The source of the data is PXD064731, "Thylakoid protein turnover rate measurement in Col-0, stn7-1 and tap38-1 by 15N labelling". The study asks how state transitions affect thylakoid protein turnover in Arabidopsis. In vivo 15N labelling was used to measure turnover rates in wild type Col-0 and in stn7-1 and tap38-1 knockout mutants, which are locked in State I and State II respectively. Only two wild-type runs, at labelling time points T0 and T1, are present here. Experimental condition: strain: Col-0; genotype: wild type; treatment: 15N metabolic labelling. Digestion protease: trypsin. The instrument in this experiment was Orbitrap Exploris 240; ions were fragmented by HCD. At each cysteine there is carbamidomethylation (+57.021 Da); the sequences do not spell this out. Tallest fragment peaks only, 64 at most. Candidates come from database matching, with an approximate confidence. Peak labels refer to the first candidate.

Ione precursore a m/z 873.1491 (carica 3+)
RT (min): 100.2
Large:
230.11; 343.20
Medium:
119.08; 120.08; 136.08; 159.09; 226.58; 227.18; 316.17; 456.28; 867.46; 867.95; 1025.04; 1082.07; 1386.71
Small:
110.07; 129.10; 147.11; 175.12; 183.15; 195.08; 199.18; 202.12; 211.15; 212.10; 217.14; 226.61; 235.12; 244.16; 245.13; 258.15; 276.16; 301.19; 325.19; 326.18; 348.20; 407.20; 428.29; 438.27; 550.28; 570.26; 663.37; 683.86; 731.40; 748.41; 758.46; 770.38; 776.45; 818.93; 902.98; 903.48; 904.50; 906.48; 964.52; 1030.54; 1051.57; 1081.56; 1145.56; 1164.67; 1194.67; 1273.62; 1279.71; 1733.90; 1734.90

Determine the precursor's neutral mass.
Neutral mass: 2616.425 Da; formula: (m/z − 1.00728) × 3.

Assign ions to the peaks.
y1 +K 147.11
y2 +E 276.16
y3 +M 407.20
y4 +Y 570.26
y6 +SI 770.38
y9 +FLD 1145.56
y10 +Q 1273.62
y11 +L 1386.71
y13^2 +HI 818.93
y14 +P 1733.90
y14^2 867.46
y15^2 +A 902.98
y17^2 +PF 1025.04
y18^2 +I 1081.56
y20^2 +LL 1194.67
b2 +TQ 230.11
b3 +L 343.20
b4 +L 456.28
y1-H2O 129.10
y2-H2O 258.15
b2-H2O 212.10
b3-H2O 325.19
b3-NH3 326.18
b4-H2O 438.27
a2 202.12
a4 428.29
internal IP-CO 183.15
internal LL-CO 199.18
internal IP 211.15
internal PF-CO 217.14
internal LL 227.18
internal PH 235.12
internal PF 245.13
internal PFA 316.17
internal PHI 348.20
internal PFAPH 550.28
internal PFAPHI 663.37
imm. H 110.07
imm. F 120.08
imm. Y 136.08
y15^2 iso1 903.48
y14 iso1 1734.90

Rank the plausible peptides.
TQLLIPFAPHILQFLDSIYMEK
Chance of being right: 0.99

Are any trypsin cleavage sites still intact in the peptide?
It has none.